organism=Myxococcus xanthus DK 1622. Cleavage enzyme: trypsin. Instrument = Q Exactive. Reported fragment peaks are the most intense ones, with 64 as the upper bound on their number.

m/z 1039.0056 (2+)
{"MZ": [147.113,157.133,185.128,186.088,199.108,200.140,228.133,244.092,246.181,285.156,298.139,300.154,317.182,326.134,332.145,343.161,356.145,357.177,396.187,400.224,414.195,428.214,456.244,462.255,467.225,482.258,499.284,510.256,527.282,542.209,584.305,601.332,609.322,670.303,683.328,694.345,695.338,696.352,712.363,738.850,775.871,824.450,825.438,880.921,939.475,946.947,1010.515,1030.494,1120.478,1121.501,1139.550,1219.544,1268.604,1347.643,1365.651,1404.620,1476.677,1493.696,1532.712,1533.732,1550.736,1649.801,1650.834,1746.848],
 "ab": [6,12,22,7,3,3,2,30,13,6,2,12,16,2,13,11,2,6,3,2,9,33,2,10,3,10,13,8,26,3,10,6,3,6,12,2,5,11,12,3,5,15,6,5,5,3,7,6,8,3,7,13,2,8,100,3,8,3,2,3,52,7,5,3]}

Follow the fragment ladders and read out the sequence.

Taking the precursor at m/z 1039.0056 with its charge of 2+, we get a neutral mass of 2075.997 Da.

Stepping through the y ions from the C-terminus, beginning from water plus a proton (19.018):
y1 147.113: +128.095 = K
y2 246.181: +99.068 = V
y4 462.255: +216.074 = perhaps D + T, or E + S (order unknown)
y5 609.322: +147.067 = F
y6 696.352: +87.030 = S
y7 824.450: +128.098 = K
y8 939.475: +115.025 = D
y9 1010.515: +71.040 = A
y10 1139.550: +129.035 = E
y11 1268.604: +129.054 = E
y12 1365.651: +97.047 = P
y13 1493.696: +128.045 = Q
y14 1550.736: +57.040 = G
y15 1649.801: +99.065 = V
Last y ion to MH+: 427.20 = a gap that this step does not resolve

Reading from the N-terminal end, the b series starts at a proton (1.007):
b2 185.128: +184.121 = perhaps A + L/I (order unknown)
b3 300.154: +115.026 = D
b4 428.214: +128.060 = Q
b5 527.282: +99.068 = V
b6 584.305: +57.023 = G
b7 712.363: +128.058 = Q

These singly charged ions give only part of the sequence: [184.121]DQVGQPEEADKSF[216.074]VK.

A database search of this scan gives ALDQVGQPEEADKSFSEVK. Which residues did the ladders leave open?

AL weighs 184.121, for the gap of 184.121.
SE weighs 216.075, for the gap of 216.074.
Calculated mass 2076.001 Da; observed 2075.997 Da.

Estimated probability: 99%
What each peak is:
mz,ion
147.113,y1+
157.133,a2+
185.128,b2+
186.088,int(GQ)
200.140,int(QV-CO)
228.133,int(QV)
244.092,int(DQ)
246.181,y2+
285.156,int(QVG)
300.154,b3+
343.161,int(DQV)
356.145,int(PEE)
357.177,int(LDQ)
428.214,b4+
456.244,int(LDQV)
462.255,y4+
499.284,a5+
510.256,b5-NH3+
527.282,b5+
542.209,int(PEEAD)
584.305,b6+
609.322,y5+
670.303,int(PEEADK)
683.328,y12++
694.345,b7-H2O+
695.338,b7-NH3+
696.352,y6+
712.363,b7+
738.850,y13-NH3++
775.871,y14++
824.450,y7+
880.921,y16-NH3++
939.475,y8+
946.947,y17++
1010.515,y9+
1030.494,prec-NH3++
1121.501,b11-NH3+
1139.550,y10+
1268.604,y11+
1347.643,y12-H2O+
1365.651,y12+
1476.677,y13-NH3+
1493.696,y13+
1532.712,y14-H2O+
1550.736,y14+
1649.801,y15+